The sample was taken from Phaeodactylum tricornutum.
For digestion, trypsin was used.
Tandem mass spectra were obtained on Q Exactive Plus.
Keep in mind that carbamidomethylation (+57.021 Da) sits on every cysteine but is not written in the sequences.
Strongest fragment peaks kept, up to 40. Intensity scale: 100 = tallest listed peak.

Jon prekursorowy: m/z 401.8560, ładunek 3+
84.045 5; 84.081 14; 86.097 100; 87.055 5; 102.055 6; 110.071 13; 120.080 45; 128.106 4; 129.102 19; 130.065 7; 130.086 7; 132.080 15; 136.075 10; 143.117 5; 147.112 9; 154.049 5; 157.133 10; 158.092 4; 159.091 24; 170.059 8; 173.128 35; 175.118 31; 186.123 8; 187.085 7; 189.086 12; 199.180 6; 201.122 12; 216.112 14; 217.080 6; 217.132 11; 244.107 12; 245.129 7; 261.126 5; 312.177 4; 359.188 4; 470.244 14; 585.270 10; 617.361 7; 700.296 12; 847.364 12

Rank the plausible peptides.
#1 LGWFDDSAHR (high)

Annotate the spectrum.
- 86.10: Imm-L/I
- 110.07: Imm-H
- 120.08: Imm-F
- 143.12: a2
- 158.09: y1-NH3
- 159.09: Imm-W
- 175.12: y1
- 216.11: int(GW-CO)
- 244.11: int(GW)
- 312.18: y2
- 470.24: y4
- 585.27: y5
- 700.30: y6
- 847.36: y7

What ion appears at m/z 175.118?
You are looking at y1 at m/z 175.118, which corresponds to the last residue (R), charge 1+.

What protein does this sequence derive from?
Importin N-terminal domain-containing protein (PTTT1_LOCUS28825, A0A8J9SYH6), residues 123 to 132.

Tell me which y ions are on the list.
y1, y2, y4, y5, y6 and y7.